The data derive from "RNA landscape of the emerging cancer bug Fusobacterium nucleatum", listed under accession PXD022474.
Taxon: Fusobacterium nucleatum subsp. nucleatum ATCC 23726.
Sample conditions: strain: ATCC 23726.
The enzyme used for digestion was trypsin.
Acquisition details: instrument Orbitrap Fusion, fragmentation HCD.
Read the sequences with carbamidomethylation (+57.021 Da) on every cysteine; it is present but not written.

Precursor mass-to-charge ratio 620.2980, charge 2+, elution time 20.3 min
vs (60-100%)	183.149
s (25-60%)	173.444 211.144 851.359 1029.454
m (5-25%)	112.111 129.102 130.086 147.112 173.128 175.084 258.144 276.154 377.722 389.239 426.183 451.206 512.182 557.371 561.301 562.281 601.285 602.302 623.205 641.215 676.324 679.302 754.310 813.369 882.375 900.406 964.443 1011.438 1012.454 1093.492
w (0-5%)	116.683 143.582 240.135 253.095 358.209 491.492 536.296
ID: (+26)-ALESHDGDIEK (prob. 60%)
Precursor neutral mass: 1238.581 Da
Peaks accounted for:
a2	183.149
b2	211.144
b8	851.359
y9	1029.454
y1-H2O	129.102
y8	900.406
y1	147.112
y6	676.324
y7	813.369
y1-NH3	130.086
y2-H2O	258.144
y2	276.154
b9	964.443
y9-H2O	1011.438
y3	389.239
b8++	426.183
b10	1093.492
b6	679.302
internal HD	253.095